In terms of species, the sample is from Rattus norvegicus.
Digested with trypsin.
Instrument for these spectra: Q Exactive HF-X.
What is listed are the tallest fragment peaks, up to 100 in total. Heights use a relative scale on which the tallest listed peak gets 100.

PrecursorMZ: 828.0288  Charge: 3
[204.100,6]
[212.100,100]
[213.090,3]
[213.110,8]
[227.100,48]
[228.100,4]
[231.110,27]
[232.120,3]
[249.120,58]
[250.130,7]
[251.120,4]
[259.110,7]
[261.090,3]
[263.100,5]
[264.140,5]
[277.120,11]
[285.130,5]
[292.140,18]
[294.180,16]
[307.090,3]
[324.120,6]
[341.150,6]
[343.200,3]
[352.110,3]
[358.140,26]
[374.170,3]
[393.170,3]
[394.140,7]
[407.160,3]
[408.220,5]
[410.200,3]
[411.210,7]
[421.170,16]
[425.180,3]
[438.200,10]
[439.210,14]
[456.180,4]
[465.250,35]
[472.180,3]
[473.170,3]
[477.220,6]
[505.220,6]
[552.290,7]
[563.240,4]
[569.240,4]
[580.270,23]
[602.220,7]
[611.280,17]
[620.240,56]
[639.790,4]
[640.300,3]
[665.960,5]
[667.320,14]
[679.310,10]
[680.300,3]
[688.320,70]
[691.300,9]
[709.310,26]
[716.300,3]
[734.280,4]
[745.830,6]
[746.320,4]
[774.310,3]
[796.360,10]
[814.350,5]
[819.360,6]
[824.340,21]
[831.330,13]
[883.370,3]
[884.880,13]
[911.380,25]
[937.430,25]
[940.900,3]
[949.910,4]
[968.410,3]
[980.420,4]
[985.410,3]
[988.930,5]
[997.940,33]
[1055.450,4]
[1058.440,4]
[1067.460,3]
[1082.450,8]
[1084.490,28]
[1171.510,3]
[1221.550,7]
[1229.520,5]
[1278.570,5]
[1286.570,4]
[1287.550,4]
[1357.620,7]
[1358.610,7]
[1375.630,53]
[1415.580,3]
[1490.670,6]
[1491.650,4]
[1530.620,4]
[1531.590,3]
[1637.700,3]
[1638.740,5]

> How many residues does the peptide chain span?
Residue count: 21.

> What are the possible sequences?
EFPNPEMFDPGHFLDEN(+0.98)GNFK
Probability correct: 0.98

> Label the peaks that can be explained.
[(227.10, "internal PE"), (249.12, "a2"), (259.11, "b2-H2O"), (261.09, "internal EM"), (263.10, "internal FD"), (277.12, "b2"), (292.14, "internal PGH"), (294.18, "y2"), (358.14, "internal PEM"), (374.17, "b3"), (394.14, "internal MFD"), (408.22, "y3"), (438.20, "internal PNPE"), (439.21, "internal PGHF"), (465.25, "y4"), (552.29, "internal PGHFL"), (563.24, "y5-NH3"), (569.24, "internal PNPEM"), (580.27, "y5"), (611.28, "y10++"), (620.24, "internal PEMFD"), (639.79, "y11++"), (667.32, "internal PGHFLD"), (679.31, "y12-H2O++"), (688.32, "y12++"), (691.30, "y6-H2O"), (709.31, "y6"), (745.83, "y13++"), (819.36, "y14++"), (824.34, "y7"), (884.88, "y15++"), (937.43, "y8"), (940.90, "y16-NH3++"), (988.93, "y17-H2O++"), (997.94, "y17++"), (1067.46, "y9-NH3"), (1084.49, "y9"), (1221.55, "y10"), (1278.57, "y11"), (1357.62, "y12-H2O"), (1358.61, "y12-NH3"), (1375.63, "y12"), (1490.67, "y13"), (1637.70, "y14")]